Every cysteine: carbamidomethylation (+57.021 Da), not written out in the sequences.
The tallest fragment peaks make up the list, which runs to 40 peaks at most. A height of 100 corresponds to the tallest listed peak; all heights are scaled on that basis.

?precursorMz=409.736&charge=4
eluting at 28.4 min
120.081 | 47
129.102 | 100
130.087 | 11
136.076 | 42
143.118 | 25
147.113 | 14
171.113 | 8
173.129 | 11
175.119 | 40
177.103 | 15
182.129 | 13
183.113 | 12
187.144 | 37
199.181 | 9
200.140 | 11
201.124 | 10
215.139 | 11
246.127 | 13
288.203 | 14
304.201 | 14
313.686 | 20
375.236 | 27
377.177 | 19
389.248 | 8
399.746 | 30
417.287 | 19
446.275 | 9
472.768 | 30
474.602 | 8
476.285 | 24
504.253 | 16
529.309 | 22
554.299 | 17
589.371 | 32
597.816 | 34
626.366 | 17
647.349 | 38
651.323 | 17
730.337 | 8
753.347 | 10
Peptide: TIKVSYARPSSASIR
Confidence: confident, 99%
Could also be: none in contention
Mods: none
Neutral mass: 1634.915 Da
Residues whose order the peaks leave open: T1-I2, A7-S11
Fragment assignments: imm(Y) = 136.08 | y1 = 175.12 | y12++ = 647.35 | a2 = 187.14 | y11++ = 597.82 | y9++ = 472.77 | y3 = 375.24 | y10++ = 554.30 | y2 = 288.20 | b2 = 215.14 | y4 = 446.28 | y13+++ = 474.60

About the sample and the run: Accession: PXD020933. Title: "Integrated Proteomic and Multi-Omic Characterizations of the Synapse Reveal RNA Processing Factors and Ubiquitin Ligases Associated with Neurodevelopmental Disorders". The study covers Homo sapiens and Mus musculus. Sample details: strain: hiPSC-derived induced neurons; material: induced neurons; time: 3 weeks; extract: postsynaptic density fraction. Protease used: trypsin. Spectra from Q Exactive, fragmentation method HCD.